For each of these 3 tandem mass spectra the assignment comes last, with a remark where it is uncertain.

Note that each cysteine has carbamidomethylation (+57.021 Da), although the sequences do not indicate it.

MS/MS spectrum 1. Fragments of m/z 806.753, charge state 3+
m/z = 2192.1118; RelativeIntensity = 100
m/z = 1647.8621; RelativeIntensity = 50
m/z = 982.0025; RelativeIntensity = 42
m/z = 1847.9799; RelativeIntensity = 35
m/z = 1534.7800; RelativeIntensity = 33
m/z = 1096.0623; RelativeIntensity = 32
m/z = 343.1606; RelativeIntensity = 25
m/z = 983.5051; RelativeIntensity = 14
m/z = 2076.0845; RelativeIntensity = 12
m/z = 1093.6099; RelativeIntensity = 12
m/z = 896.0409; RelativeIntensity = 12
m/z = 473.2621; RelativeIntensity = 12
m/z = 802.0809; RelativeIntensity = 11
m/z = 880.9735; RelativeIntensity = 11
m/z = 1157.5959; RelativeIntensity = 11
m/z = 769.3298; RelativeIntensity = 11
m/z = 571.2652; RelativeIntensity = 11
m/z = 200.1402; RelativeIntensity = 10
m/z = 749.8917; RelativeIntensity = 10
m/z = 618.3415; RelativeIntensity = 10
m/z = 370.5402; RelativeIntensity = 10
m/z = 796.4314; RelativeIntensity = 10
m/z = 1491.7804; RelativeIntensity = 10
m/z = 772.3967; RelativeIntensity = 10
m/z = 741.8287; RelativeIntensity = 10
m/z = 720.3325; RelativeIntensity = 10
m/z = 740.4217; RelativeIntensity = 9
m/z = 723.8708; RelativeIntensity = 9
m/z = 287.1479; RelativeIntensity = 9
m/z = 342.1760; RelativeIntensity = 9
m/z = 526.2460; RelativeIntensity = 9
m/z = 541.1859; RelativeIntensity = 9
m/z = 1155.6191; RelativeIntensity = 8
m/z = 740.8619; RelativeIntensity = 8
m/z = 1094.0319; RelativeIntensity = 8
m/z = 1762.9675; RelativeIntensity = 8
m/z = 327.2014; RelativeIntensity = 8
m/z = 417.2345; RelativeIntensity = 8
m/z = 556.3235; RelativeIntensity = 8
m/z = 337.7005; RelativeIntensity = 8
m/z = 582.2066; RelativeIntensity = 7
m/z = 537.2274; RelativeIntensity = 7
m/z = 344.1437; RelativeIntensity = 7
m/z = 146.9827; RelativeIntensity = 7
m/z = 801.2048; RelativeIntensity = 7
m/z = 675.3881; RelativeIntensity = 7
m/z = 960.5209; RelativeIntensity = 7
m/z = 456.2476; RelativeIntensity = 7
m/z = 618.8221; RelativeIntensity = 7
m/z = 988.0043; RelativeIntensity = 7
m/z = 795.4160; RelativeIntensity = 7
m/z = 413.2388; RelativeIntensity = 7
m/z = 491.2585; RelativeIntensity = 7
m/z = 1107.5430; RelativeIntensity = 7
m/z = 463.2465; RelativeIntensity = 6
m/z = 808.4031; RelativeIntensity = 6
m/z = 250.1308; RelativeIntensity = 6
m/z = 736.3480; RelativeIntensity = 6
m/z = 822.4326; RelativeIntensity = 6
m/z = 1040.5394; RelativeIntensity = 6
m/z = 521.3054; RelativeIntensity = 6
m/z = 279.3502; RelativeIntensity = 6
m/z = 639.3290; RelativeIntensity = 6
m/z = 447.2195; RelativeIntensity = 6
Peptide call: unknown

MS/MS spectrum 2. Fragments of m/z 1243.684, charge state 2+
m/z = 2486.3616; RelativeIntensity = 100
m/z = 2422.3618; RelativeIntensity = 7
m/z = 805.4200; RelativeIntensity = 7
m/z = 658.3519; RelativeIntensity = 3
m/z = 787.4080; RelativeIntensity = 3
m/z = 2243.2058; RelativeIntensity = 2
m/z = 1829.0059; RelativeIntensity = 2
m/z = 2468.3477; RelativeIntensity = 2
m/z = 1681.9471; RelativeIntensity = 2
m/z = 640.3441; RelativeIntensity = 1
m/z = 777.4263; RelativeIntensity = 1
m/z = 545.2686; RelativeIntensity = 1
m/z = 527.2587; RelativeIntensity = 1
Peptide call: GGPSVFIFPPNIKDVLM(ox)ISLTPK
Estimated probability: 50%
Other possibilities: GGPSVFIFP(ox)PNIKDVLMISLTPK (confidence 5%); GGPSVFIFPP(ox)NIKDVLMISLTPK (confidence 5%)
The fragments leave the site open.
Identified fragments, taking the likeliest candidate:
m/z = 2486.3616; RelativeIntensity = 100; id = precursor
m/z = 2422.3618; RelativeIntensity = 7; id = ?
m/z = 805.4200; RelativeIntensity = 7; id = b8
m/z = 658.3519; RelativeIntensity = 3; id = b7
m/z = 787.4080; RelativeIntensity = 3; id = b8-H2O
m/z = 2243.2058; RelativeIntensity = 2; id = b21
m/z = 1829.0059; RelativeIntensity = 2; id = y16
m/z = 2468.3477; RelativeIntensity = 2; id = ?
m/z = 1681.9471; RelativeIntensity = 2; id = ?
m/z = 640.3441; RelativeIntensity = 1; id = b7-H2O
m/z = 777.4263; RelativeIntensity = 1; id = a8
m/z = 545.2686; RelativeIntensity = 1; id = b6
m/z = 527.2587; RelativeIntensity = 1; id = b6-H2O

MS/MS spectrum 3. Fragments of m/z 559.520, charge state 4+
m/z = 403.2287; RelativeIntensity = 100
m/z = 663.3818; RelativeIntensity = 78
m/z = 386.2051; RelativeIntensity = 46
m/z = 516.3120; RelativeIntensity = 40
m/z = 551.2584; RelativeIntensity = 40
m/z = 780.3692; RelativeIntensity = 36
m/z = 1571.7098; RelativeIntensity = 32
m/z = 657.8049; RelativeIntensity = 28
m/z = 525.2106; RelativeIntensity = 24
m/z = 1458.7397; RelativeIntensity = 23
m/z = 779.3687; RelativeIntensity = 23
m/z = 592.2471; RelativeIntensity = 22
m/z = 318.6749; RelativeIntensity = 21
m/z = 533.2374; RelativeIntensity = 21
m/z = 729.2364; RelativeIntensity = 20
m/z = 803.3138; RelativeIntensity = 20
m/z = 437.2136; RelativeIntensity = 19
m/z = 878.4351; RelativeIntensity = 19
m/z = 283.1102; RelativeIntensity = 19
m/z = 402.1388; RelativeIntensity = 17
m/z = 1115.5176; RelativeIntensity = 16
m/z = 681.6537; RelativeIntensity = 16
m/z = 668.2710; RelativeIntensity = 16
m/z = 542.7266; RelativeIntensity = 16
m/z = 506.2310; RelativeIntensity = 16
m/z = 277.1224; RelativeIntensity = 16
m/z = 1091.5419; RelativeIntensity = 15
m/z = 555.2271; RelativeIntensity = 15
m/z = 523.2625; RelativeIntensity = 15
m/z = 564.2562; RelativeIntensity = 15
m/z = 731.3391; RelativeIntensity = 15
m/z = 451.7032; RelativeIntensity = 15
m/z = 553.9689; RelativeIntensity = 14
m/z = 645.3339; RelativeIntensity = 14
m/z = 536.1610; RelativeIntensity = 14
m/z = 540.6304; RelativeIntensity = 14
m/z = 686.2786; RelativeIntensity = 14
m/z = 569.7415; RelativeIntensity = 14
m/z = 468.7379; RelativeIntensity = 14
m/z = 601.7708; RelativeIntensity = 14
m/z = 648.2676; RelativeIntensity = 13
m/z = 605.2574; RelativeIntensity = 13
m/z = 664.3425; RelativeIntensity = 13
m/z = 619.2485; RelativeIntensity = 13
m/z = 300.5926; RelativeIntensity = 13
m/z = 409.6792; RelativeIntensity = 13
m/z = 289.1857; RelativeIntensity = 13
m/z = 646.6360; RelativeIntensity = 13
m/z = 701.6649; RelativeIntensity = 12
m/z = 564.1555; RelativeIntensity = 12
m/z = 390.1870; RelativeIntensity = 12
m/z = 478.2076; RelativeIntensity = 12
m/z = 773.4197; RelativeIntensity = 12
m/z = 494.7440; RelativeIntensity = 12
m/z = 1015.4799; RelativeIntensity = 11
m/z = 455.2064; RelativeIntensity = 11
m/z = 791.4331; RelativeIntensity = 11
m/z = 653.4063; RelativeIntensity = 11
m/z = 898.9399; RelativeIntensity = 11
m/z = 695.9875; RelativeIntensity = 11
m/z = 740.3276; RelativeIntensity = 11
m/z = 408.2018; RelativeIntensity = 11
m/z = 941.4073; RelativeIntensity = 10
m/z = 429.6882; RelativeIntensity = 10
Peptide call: LGEHNIDVLEGNEQFINAAK and an aluminium ion in place of three protons (+23.958 Da), position not fixed by the fragments
Estimated probability: 90%
Identified fragments:
m/z = 403.2287; RelativeIntensity = 100; id = y4
m/z = 663.3818; RelativeIntensity = 78; id = y6
m/z = 386.2051; RelativeIntensity = 46; id = y4-NH3
m/z = 516.3120; RelativeIntensity = 40; id = y5
m/z = 551.2584; RelativeIntensity = 40; id = b5
m/z = 780.3692; RelativeIntensity = 36; id = ?
m/z = 1571.7098; RelativeIntensity = 32; id = y14
m/z = 657.8049; RelativeIntensity = 28; id = ?
m/z = 525.2106; RelativeIntensity = 24; id = ?
m/z = 1458.7397; RelativeIntensity = 23; id = ?
m/z = 779.3687; RelativeIntensity = 23; id = b7
m/z = 592.2471; RelativeIntensity = 22; id = ?
m/z = 318.6749; RelativeIntensity = 21; id = ?
m/z = 533.2374; RelativeIntensity = 21; id = b5-H2O
m/z = 729.2364; RelativeIntensity = 20; id = ?
m/z = 803.3138; RelativeIntensity = 20; id = ?
m/z = 437.2136; RelativeIntensity = 19; id = b4
m/z = 878.4351; RelativeIntensity = 19; id = b8
m/z = 283.1102; RelativeIntensity = 19; id = ?
m/z = 402.1388; RelativeIntensity = 17; id = ?
m/z = 1115.5176; RelativeIntensity = 16; id = y10
m/z = 681.6537; RelativeIntensity = 16; id = ?
m/z = 668.2710; RelativeIntensity = 16; id = ?
m/z = 542.7266; RelativeIntensity = 16; id = ?
m/z = 506.2310; RelativeIntensity = 16; id = ?
m/z = 277.1224; RelativeIntensity = 16; id = ?
m/z = 1091.5419; RelativeIntensity = 15; id = ?
m/z = 555.2271; RelativeIntensity = 15; id = ?
m/z = 523.2625; RelativeIntensity = 15; id = a5
m/z = 564.2562; RelativeIntensity = 15; id = ?
m/z = 731.3391; RelativeIntensity = 15; id = ?
m/z = 451.7032; RelativeIntensity = 15; id = ?
m/z = 553.9689; RelativeIntensity = 14; id = ?
m/z = 645.3339; RelativeIntensity = 14; id = ?
m/z = 536.1610; RelativeIntensity = 14; id = ?
m/z = 540.6304; RelativeIntensity = 14; id = ?
m/z = 686.2786; RelativeIntensity = 14; id = ?
m/z = 569.7415; RelativeIntensity = 14; id = ?
m/z = 468.7379; RelativeIntensity = 14; id = ?
m/z = 601.7708; RelativeIntensity = 14; id = ?
m/z = 648.2676; RelativeIntensity = 13; id = ?
m/z = 605.2574; RelativeIntensity = 13; id = ?
m/z = 664.3425; RelativeIntensity = 13; id = b6
m/z = 619.2485; RelativeIntensity = 13; id = ?
m/z = 300.5926; RelativeIntensity = 13; id = ?
m/z = 409.6792; RelativeIntensity = 13; id = ?
m/z = 289.1857; RelativeIntensity = 13; id = y3
m/z = 646.6360; RelativeIntensity = 13; id = ?
m/z = 701.6649; RelativeIntensity = 12; id = ?
m/z = 564.1555; RelativeIntensity = 12; id = ?
m/z = 390.1870; RelativeIntensity = 12; id = b7 2+
m/z = 478.2076; RelativeIntensity = 12; id = ?
m/z = 773.4197; RelativeIntensity = 12; id = ?
m/z = 494.7440; RelativeIntensity = 12; id = ?
m/z = 1015.4799; RelativeIntensity = 11; id = ?
m/z = 455.2064; RelativeIntensity = 11; id = ?
m/z = 791.4331; RelativeIntensity = 11; id = y7
m/z = 653.4063; RelativeIntensity = 11; id = ?
m/z = 898.9399; RelativeIntensity = 11; id = ?
m/z = 695.9875; RelativeIntensity = 11; id = ?
m/z = 740.3276; RelativeIntensity = 11; id = ?
m/z = 408.2018; RelativeIntensity = 11; id = ?
m/z = 941.4073; RelativeIntensity = 10; id = ?
m/z = 429.6882; RelativeIntensity = 10; id = ?

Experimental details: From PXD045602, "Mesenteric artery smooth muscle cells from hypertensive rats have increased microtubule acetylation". In terms of species, the sample is from Rattus norvegicus. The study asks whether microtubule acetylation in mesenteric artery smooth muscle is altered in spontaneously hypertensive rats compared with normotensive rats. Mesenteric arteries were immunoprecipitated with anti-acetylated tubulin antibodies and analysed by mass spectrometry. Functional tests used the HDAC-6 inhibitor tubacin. Peptides were generated by digestion with trypsin. These spectra were measured on timsTOF Pro. Note that fragments of known charge are reported as if singly charged.